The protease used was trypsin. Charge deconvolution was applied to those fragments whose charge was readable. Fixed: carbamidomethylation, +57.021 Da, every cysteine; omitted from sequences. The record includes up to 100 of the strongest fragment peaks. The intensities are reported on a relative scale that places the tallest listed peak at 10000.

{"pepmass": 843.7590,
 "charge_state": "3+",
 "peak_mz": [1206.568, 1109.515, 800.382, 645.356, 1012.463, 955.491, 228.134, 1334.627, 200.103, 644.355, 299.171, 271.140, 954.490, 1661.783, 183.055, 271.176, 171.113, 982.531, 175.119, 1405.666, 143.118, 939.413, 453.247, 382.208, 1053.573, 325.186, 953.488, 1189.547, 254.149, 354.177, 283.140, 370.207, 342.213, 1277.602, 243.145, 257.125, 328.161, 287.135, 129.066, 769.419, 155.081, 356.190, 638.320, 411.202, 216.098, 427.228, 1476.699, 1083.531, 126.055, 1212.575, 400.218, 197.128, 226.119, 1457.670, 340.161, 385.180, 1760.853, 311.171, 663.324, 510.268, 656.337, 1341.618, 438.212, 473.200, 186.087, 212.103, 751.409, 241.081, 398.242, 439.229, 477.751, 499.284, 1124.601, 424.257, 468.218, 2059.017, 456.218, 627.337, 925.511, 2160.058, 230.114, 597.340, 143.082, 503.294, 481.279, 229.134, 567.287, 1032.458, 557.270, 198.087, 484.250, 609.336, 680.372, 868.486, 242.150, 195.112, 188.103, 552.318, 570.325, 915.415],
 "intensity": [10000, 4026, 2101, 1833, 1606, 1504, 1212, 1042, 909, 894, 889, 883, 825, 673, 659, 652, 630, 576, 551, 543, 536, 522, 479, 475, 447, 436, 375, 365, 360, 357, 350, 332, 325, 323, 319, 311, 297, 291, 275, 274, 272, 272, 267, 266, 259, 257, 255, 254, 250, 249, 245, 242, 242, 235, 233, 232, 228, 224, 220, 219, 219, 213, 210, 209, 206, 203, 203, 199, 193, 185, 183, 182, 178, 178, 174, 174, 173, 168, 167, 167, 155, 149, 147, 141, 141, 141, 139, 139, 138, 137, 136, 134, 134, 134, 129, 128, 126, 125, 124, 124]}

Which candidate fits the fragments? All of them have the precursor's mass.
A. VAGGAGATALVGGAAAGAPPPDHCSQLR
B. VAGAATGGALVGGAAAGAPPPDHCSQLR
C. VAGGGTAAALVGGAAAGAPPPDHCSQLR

Answer: B, VAGAATGGALVGGAAAGAPPPDHCSQLR.

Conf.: 99%
Fragment ions:
175.119 → y1
503.294 → y4
663.324 → y5
800.382 → y6
915.415 → y7
1012.463 → y8
1109.515 → y9
1206.568 → y10
1277.602 → y11
1334.627 → y12
1405.666 → y13
1476.699 → y14
1661.783 → y17
1760.853 → y18
2059.017 → y22
2160.058 → y23
171.113 → b2
228.134 → b3
299.171 → b4
370.207 → b5
656.337 → b9
769.419 → b10
868.486 → b11
925.511 → b12
982.531 → b13
1053.573 → b14
1124.601 → b15
271.176 → y2-NH3
243.145 → y4-H2O²⁺
1189.547 → y10-NH3
453.247 → b6-H2O
510.268 → b7-H2O
567.287 → b8-H2O
638.320 → b9-H2O
751.409 → b10-H2O
143.118 → a2
342.213 → a5
129.066 → internal AG
143.082 → internal AA
186.087 → internal GGA
188.103 → internal SQ-CO
195.112 → internal PP
198.087 → internal SQ-H2O
200.103 → internal AGA
212.103 → internal ATG-H2O
216.098 → internal SQ
226.119 → internal GAP
230.114 → internal ATG
242.150 → internal QL
257.125 → internal GGAA
271.140 → internal AGAA
287.135 → internal ATGG